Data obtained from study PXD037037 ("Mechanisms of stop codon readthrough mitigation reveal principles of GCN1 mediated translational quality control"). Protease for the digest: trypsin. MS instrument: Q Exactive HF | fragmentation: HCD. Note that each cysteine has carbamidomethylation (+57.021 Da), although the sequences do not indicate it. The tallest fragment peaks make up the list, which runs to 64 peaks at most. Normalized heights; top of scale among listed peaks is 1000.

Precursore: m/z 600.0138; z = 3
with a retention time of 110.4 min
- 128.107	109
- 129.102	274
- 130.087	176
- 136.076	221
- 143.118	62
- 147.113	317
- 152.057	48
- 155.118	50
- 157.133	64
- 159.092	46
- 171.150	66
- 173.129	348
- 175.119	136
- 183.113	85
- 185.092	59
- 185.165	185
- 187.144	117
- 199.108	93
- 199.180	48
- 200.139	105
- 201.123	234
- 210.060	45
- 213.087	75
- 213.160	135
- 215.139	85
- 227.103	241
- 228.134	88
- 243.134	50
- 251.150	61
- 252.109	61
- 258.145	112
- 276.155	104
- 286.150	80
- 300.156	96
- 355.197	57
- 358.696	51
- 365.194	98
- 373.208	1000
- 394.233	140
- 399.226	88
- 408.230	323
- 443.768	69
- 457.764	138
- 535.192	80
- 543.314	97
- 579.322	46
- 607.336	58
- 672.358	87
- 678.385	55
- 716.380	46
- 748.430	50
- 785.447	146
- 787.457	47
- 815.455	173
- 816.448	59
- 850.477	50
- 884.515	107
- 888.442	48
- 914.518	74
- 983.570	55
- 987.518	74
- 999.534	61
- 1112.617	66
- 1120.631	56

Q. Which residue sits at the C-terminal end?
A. Lysine, K.

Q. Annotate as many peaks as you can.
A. 129.102 -> y1-H2O, 130.087 -> y1-NH3, 147.113 -> y1, 173.129 -> a2, 183.113 -> b2-H2O, 185.165 -> VL-CO internal, 187.144 -> TL-CO internal, 199.108 -> PE-CO internal, 200.139 -> LN-CO internal, 201.123 -> b2, 213.160 -> VL internal, 215.139 -> TL internal, 227.103 -> PE internal, 228.134 -> LN internal, 243.134 -> LE internal, 251.150 -> HL internal, 252.109 -> NH internal, 258.145 -> y2-H2O, 276.155 -> y2, 300.156 -> LEG internal, 355.197 -> y3-H2O, 365.194 -> LNH internal, 373.208 -> y3, 399.226 -> b7-H2O++, 408.230 -> b7++, 457.764 -> b8++, 543.314 -> y5, 672.358 -> y6, 678.385 -> b6, 785.447 -> y7, 787.457 -> a7, 815.455 -> b7, 884.515 -> y8, 914.518 -> b8, 983.570 -> y9, 1120.631 -> y10

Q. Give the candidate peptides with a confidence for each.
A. VTLNHLHVVLEGIPEK
Confidence: very high

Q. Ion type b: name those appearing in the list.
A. b2, b6, b7 and b8.